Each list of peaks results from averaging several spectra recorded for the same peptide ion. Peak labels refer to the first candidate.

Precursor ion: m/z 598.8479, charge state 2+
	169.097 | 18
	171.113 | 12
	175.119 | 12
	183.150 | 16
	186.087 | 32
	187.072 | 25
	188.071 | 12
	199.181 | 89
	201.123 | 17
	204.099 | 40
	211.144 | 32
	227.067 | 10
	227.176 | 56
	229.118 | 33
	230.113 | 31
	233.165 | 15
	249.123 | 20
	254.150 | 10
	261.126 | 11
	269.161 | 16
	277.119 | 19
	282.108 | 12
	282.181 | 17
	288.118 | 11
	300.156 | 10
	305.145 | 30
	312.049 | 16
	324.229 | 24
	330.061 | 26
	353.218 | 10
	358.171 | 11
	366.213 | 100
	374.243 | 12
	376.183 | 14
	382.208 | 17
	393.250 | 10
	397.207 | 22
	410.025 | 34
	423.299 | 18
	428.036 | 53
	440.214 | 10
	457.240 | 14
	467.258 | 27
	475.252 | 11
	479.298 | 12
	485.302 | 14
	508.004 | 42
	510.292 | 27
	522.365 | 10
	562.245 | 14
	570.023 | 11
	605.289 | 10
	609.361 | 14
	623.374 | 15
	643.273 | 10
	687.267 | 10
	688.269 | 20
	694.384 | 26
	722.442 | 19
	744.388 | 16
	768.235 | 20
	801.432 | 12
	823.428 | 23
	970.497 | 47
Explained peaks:
204.099	y2 +QG
305.145	y3 +T
376.183	y4 +A
475.252	y5 +V
229.118	b2 +LD
300.156	b3 +A
397.207	b4 +P
510.292	b5 +L
623.374	b6 +I
722.442	b7 +V
186.087	y2-H2O
187.072	y2-NH3
288.118	y3-NH3
358.171	y4-H2O
457.240	y5-H2O
201.123	a2
282.181	int APL
324.229	int PLI
423.299	int PLIV
522.365	int PLIVV
Rank 1: LDAPLIVVATQG
Assignment confidence: firm
Also possible: none found
Molecular formula: C54H93N13O17
Monoisotopic mass: 1195.6812 Da
Backbone bonds with an ion: 9 of 11
Taxon: Escherichia coli

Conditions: Source organism: Escherichia coli. Acquired with HCD fragmentation.